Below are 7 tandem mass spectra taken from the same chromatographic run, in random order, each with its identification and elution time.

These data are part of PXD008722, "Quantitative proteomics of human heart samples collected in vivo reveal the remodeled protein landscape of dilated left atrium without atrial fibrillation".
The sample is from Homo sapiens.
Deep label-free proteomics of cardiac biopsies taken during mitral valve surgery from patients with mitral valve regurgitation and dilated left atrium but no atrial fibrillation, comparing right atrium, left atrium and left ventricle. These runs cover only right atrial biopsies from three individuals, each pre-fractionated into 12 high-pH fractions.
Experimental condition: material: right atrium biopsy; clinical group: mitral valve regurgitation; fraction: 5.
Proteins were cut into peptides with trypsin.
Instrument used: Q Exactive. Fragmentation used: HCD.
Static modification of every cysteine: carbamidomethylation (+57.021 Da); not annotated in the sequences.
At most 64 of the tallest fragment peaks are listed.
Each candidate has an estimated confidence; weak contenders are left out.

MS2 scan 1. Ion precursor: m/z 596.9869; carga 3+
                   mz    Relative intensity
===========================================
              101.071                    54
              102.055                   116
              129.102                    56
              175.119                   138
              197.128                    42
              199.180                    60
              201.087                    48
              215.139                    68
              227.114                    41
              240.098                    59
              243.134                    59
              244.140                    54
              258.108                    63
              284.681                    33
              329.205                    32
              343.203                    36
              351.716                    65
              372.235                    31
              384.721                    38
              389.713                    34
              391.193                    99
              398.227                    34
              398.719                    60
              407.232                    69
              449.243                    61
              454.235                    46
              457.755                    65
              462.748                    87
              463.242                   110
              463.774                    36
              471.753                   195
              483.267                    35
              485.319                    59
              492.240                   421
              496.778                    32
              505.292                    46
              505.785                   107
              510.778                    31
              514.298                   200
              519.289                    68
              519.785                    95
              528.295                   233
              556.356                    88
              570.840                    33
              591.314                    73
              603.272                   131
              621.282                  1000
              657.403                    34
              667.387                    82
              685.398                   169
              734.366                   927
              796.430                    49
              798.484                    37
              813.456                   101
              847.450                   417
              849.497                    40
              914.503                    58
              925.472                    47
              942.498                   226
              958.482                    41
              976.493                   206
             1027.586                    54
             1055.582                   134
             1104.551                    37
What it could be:
* SRKLAEQELIETSER [0.99]
Identified fragments: Q immonium 101.07, E immonium 102.06, y1 175.12, internal AE 201.09, internal EL-CO 215.14, b2-NH3 227.11, internal EQ-H2O 240.10, internal EL 243.13, b2 244.14, internal EQ 258.11, b6²⁺ 343.20, b3 372.24, y3 391.19, b7-H2O²⁺ 398.23, b7-NH3²⁺ 398.72, b7²⁺ 407.23, b8-H2O²⁺ 462.75, b8-NH3²⁺ 463.24, b8²⁺ 471.75, b4 485.32, y4 492.24, b9-H2O²⁺ 519.29, b9-NH3²⁺ 519.79, b9²⁺ 528.30, b5 556.36, precursor-NH3³⁺ 591.31, y5-H2O 603.27, y5 621.28, a6 657.40, b6-H2O 667.39, b6 685.40, y6 734.37, b7-NH3 796.43, b7 813.46, y7 847.45, a8 914.50, b8-NH3 925.47, b8 942.50, y8-H2O 958.48, y8 976.49, a9 1027.59, b9 1055.58, y9 1104.55
Elution time: 22.1 minutes

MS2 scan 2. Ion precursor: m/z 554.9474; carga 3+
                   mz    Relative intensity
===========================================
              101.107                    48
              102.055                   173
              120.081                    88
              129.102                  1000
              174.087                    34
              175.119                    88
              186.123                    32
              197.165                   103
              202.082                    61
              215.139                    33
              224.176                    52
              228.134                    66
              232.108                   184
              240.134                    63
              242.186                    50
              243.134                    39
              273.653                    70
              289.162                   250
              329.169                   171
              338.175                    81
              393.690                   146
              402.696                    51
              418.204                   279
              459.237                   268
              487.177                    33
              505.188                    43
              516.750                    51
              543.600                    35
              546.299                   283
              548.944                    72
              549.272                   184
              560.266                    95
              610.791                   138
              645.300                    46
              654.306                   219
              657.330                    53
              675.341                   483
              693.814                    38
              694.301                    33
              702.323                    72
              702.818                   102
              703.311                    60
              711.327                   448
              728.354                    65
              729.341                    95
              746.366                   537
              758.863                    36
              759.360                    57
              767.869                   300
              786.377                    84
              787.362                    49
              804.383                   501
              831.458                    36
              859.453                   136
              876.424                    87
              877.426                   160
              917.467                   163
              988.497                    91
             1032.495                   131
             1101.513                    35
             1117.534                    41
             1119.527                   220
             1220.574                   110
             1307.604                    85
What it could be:
* KLNSTSDIEEKENR [0.99]
Identified fragments: a1 101.11, E immonium 102.06, internal NS-CO 174.09, y1 175.12, internal NS 202.08, internal IE-CO 215.14, b2-H2O 224.18, internal LN 228.13, b2 242.19, internal IE 243.13, y4²⁺ 273.65, y2 289.16, y5-H2O²⁺ 329.17, y5²⁺ 338.18, y6-H2O²⁺ 393.69, y6²⁺ 402.70, y3 418.20, y7²⁺ 459.24, y8²⁺ 516.75, y4 546.30, precursor-H2O³⁺ 548.94, precursor-NH3³⁺ 549.27, y9²⁺ 560.27, y10²⁺ 610.79, y11-H2O²⁺ 645.30, y11²⁺ 654.31, y5-H2O 657.33, y5 675.34, y12-H2O²⁺ 702.32, y12-NH3²⁺ 702.82, y12²⁺ 711.33, b7-H2O 728.35, b7-NH3 729.34, b7 746.37, y13-H2O²⁺ 758.86, y13-NH3²⁺ 759.36, y13²⁺ 767.87, y6-H2O 786.38, y6-NH3 787.36, y6 804.38, a8 831.46, b8 859.45, y7 917.47, b9 988.50, y8 1032.50, y9-H2O 1101.51, b10 1117.53, y9 1119.53, y10 1220.57, y11 1307.60
Elution time: 10.9 minutes

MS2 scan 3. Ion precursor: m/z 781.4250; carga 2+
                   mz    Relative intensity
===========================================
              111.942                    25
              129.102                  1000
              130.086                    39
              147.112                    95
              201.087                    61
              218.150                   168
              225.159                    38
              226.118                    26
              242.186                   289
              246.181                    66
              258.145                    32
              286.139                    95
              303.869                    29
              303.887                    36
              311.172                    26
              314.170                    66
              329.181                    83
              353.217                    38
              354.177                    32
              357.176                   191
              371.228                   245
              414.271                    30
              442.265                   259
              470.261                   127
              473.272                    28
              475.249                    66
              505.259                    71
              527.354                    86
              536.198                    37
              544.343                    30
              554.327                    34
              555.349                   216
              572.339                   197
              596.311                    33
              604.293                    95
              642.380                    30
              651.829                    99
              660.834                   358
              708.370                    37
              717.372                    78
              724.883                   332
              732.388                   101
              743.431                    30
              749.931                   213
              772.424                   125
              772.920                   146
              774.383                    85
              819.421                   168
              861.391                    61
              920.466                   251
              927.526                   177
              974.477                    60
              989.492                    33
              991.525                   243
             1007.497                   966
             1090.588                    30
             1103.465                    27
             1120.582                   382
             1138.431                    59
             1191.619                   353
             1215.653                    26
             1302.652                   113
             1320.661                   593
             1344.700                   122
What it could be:
* LKEAISTSKEQEAK [0.99]
Identified fragments: y1-H2O 129.10, y1-NH3 130.09, y1 147.11, internal EA 201.09, y2 218.15, b2-NH3 225.16, b2 242.19, internal KE 258.15, internal EAI 314.17, y3-H2O 329.18, b3-H2O 353.22, b3 371.23, a4 414.27, b4 442.27, y4 475.25, a5 527.35, b5 555.35, y11²⁺ 596.31, y5 604.29, b6 642.38, y12-H2O²⁺ 651.83, y12²⁺ 660.83, b13²⁺ 708.37, y13²⁺ 724.88, y6 732.39, b7 743.43, precursor-H2O²⁺ 772.42, precursor-H2O²⁺+i 772.92, y7 819.42, y8 920.47, y9-H2O 989.49, y9 1007.50, y10 1120.58, y11 1191.62, b11 1215.65, y12-H2O 1302.65, y12 1320.66, b12 1344.70
Elution time: 9.9 minutes

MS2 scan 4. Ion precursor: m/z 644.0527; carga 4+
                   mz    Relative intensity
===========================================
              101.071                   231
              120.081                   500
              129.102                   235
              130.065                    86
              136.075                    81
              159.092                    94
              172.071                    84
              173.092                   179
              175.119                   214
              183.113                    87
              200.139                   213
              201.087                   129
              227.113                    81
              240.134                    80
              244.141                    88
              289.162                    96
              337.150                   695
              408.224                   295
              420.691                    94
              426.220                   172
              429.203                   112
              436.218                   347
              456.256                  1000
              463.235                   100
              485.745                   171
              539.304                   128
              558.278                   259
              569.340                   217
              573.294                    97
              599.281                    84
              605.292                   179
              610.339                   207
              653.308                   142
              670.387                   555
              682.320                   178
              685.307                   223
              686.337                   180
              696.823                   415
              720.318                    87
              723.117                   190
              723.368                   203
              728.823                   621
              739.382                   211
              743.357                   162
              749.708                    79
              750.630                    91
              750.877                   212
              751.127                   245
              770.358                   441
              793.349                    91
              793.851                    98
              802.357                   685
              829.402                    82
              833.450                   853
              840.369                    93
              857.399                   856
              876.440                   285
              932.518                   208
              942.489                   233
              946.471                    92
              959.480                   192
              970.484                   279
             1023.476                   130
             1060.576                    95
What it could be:
* SRWQQGNIFSCSVM[+15.9949]HEALHNR [0.99]
Identified fragments: Q immonium 101.07, F immonium 120.08, W immonium 159.09, internal GN 172.07, internal EA-CO 173.09, y1 175.12, internal EA 201.09, b2-NH3 227.11, b2 244.14, y2 289.16, b7-NH3²⁺ 420.69, y3 426.22, b7²⁺ 429.20, b8²⁺ 485.75, y4 539.30, b4 558.28, y10-CH4SO²⁺ 573.29, y10²⁺ 605.29, y5 610.34, y11-CH4SO²⁺ 653.31, y11²⁺ 685.31, b5 686.34, y12-CH4SO²⁺ 696.82, y12²⁺ 728.82, y6 739.38, b6 743.36, y13-CH4SO²⁺ 770.36, y13-H2O²⁺ 793.35, y13-NH3²⁺ 793.85, y13²⁺ 802.36, a7 829.40, b7-NH3 840.37, b7 857.40, y7 876.44, a8 942.49, y8-CH4SO 959.48, b8 970.48, y8 1023.48
Looks chimeric with: EPQVYTLPPSR, charge 2, m/z 643.84; its peaks: y4 456.26, y5 569.34, y6 670.39, y7 833.45, y8 932.52, y9 1060.58
Elution time: 31.5 minutes

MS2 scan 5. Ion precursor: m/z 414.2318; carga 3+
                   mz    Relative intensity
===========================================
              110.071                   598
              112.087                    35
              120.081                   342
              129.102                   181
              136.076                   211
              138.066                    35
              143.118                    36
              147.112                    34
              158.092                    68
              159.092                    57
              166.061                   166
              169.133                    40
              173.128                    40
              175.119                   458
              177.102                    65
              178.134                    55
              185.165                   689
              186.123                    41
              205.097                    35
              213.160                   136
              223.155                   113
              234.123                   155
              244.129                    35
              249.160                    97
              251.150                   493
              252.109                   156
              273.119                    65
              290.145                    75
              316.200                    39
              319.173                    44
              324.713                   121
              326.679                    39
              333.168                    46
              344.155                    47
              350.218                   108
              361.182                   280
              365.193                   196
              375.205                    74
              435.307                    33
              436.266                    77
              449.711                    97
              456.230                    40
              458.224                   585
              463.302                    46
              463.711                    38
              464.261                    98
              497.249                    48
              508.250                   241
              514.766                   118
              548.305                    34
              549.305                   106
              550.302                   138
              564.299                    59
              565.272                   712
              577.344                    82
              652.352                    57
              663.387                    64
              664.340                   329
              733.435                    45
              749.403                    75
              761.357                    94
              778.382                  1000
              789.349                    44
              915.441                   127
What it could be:
* LVLHNVGFADR [0.99]
Identified fragments: H immonium 110.07, R-NH3 immonium 112.09, F immonium 120.08, y1-NH3 158.09, y1 175.12, internal GF-CO 177.10, a2 185.17, internal GF 205.10, b2 213.16, internal LH-CO 223.16, internal LH 251.15, internal HN 252.11, y2-NH3 273.12, y2 290.15, y3-NH3 344.16, internal VLH 350.22, y3 361.18, internal LHN 365.19, internal VGFA 375.21, a4 435.31, y8-NH3²⁺ 449.71, y8²⁺ 458.22, b4 463.30, internal VLHN 464.26, y4 508.25, y9²⁺ 514.77, y10²⁺ 564.30, y5 565.27, b5 577.34, y6 664.34, b7 733.44, y7-NH3 761.36, y7 778.38, y8 915.44
Elution time: 31.1 minutes

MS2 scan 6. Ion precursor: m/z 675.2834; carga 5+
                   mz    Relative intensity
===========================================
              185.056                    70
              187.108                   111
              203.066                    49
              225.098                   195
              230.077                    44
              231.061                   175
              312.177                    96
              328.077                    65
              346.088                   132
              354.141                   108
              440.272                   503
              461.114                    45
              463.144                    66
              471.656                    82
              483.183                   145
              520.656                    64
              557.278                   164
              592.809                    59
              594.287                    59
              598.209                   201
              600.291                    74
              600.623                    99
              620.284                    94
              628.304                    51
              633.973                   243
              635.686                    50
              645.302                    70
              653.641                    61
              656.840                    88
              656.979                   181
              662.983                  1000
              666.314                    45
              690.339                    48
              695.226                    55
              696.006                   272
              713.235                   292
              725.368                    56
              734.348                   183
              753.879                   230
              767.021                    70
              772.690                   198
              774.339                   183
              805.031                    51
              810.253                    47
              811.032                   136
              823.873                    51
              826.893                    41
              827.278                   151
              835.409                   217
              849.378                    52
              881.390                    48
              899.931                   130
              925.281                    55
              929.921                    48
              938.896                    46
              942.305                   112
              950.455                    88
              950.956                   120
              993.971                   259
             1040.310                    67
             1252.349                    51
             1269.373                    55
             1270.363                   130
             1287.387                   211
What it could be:
* SHEEDDNDDDDVSTEYGHQAHRHQDHRK [0.99]
Identified fragments: internal VS 187.11, internal DD-CO 203.07, b2 225.10, internal DN 230.08, internal DD 231.06, internal DDD 346.09, b3 354.14, y3 440.27, internal DDDD 461.11, b8-NH3²⁺ 463.14, b8²⁺ 471.66, b4 483.18, b9-NH3²⁺ 520.66, y13³⁺ 557.28, y9²⁺ 592.81, b5 598.21, y14³⁺ 600.29, y14³⁺+i 600.62, y15³⁺ 633.97, b11-NH3²⁺ 635.69, y10²⁺ 656.84, y16³⁺ 662.98, b6-H2O 695.23, y17³⁺ 696.01, b6 713.24, y11²⁺ 725.37, y18³⁺ 734.35, y12²⁺ 753.88, y19³⁺ 772.69, b7-NH3 810.25, y20³⁺ 811.03, y13-NH3²⁺ 826.89, b7 827.28, y13²⁺ 835.41, y21³⁺ 849.38, y14²⁺ 899.93, b8-NH3 925.28, b8 942.31, y15²⁺ 950.46, y15²⁺+i 950.96, y16²⁺ 993.97, b9-NH3 1040.31, b11-H2O 1269.37, b11-NH3 1270.36, b11 1287.39
Elution time: 8.2 minutes

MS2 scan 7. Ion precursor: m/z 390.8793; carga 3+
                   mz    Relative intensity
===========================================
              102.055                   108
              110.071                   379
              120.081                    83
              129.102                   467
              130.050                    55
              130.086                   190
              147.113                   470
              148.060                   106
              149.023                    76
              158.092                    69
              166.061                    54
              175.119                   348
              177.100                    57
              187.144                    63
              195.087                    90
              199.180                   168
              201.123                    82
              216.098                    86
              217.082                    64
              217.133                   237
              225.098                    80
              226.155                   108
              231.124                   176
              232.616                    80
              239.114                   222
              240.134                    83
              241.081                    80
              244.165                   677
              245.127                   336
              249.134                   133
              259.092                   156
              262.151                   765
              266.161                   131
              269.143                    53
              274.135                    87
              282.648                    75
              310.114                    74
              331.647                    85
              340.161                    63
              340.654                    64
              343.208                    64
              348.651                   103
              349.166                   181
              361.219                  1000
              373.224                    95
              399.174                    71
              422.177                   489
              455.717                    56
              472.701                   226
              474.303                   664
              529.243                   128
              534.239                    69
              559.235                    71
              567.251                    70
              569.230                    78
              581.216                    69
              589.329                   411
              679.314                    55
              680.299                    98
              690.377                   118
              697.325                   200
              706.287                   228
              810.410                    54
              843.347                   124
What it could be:
* KHSQTDLVSR [0.99]
Identified fragments: H immonium 110.07, y1-NH3 158.09, y1 175.12, b3²⁺ 177.10, internal SQ 216.10, internal TD 217.08, internal HS 225.10, b4-NH3²⁺ 232.62, y2-NH3 245.13, b2-NH3 249.13, y2 262.15, b2 266.16, b5-H2O²⁺ 282.65, b6-H2O²⁺ 340.16, b6-NH3²⁺ 340.65, y3-H2O 343.21, b6²⁺ 349.17, y3 361.22, y4 474.30, y5 589.33, b6-H2O 679.31, b6-NH3 680.30, y6 690.38, b6 697.33, b7 810.41
Elution time: 7.8 minutes